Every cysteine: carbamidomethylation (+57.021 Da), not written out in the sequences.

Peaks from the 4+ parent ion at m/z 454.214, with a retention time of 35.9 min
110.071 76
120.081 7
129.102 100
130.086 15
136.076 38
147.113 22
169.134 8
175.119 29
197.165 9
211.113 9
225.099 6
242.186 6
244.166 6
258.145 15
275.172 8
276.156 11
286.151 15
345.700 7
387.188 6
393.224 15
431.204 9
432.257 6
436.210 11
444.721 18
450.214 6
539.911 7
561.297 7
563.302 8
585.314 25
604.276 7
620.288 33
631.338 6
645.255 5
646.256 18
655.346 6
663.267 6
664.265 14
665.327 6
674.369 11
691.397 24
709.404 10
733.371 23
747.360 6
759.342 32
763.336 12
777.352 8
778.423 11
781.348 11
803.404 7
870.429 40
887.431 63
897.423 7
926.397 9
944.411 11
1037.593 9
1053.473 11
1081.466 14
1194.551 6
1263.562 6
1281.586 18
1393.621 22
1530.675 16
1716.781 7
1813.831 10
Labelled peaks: y_1 (147.113) | y_2 (276.156) | y_5 (620.288) | y_6 (733.371) | y_7 (870.429) | y_10 2+ (604.276) | y_12 (1393.621) | y_13 (1530.675) | y_14 3+ (539.911) | y_15 (1716.781) | b_4 2+ (211.113) | b_8 (781.348) | b_9 (944.411) | b_10 (1081.466) | b_11 (1194.551) | b_12 (1281.586) | y_1-H2O (129.102) | y_1-NH3 (130.086) | y_2-H2O (258.145) | y_3-H2O (387.188) | b_8-H2O (763.336) | b_9-H2O (926.397) | a_2 (169.134) | a_10 (1053.473) | parent (1813.831) | int(SH) (225.099) | immonium H (110.071) | immonium Y (136.076)
Assignment: PVSHGESSYHLSQEEK (prob. 0.99)
Modifications: none | Chemical formula: C77H116N22O29 | Bond coverage: 12 of 15 | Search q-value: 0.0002 | Precursor neutral mass: 1812.827 Da | Order not shown by the fragments: G5-E6, Q13-E14

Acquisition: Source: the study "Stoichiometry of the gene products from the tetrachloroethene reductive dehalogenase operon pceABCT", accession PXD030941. Protease: trypsin. Spectrometer: Orbitrap Exploris 480.